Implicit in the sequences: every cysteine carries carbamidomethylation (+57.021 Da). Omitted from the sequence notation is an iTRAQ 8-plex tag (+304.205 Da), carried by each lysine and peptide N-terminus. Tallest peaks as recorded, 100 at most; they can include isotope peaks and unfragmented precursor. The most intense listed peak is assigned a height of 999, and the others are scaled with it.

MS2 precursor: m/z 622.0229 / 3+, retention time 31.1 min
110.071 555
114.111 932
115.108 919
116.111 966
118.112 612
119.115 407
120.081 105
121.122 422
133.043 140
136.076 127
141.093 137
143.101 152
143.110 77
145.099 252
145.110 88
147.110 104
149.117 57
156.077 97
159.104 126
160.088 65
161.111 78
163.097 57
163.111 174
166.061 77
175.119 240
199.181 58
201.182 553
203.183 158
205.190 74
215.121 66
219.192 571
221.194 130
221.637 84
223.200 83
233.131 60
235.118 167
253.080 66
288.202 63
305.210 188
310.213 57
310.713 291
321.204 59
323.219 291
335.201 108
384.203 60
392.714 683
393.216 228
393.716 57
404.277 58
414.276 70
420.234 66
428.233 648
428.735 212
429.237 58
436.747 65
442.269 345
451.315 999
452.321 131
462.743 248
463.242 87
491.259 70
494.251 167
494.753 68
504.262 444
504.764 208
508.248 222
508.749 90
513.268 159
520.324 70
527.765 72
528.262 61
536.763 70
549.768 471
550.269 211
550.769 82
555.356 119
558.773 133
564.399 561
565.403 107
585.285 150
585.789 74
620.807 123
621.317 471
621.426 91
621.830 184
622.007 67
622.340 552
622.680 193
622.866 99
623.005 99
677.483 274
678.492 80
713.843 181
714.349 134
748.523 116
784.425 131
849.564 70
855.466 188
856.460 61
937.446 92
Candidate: HINDACTALIK (99%)
PTMs: only the fixed ones
Precursor mass error: -1.6 ppm
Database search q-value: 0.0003
From protein: Putative dystrophin, isoforms A/C/F/G/H isoform X7 (C7M84_023128, A0A3R7MR35)
Position in protein: 960-970
Protein's organism: Penaeus vannamei
Observed mass: 1863.047 Da
Order not shown by the fragments: none
Assigned peaks: Imm-H = 110.071, reporter ion = 114.111, reporter ion = 115.108, reporter ion = 116.111, reporter ion = 118.112, reporter ion = 119.115, reporter ion = 121.122, Imm-C(cam) = 133.043, b1++ = 221.637, intact tag = 305.210, b3++ = 335.201, b4-NH3++ = 384.203, b4++ = 392.714, b4++ iso1 = 393.216, b4++ iso2 = 393.716, a1 = 414.276, b5++ = 428.233, b5++ iso1 = 428.735, b5++ iso2 = 429.237, b1 = 442.269, y1 = 451.315, y1 iso1 = 452.321, b6++ = 508.248, b6++ iso1 = 508.749, b7-H2O++ = 549.768, b7-H2O++ iso1 = 550.269, b7-H2O++ iso2 = 550.769, b2 = 555.356, b7++ = 558.773, y2 = 564.399, y2 iso1 = 565.403, b8-H2O++ = 585.285, b8-H2O++ iso1 = 585.789, y3 = 677.483, y3 iso1 = 678.492, y4 = 748.523, b4 = 784.425, y5 = 849.564, b5 = 855.466

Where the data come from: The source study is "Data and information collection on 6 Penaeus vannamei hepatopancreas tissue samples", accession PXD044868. The sample was obtained from Penaeus vannamei. Sample conditions: material: hepatopancreas; treatment: white spot syndrome virus infection; time: 12 h post infection. Peptides were generated by digestion with trypsin. Instrument used: Q Exactive HF.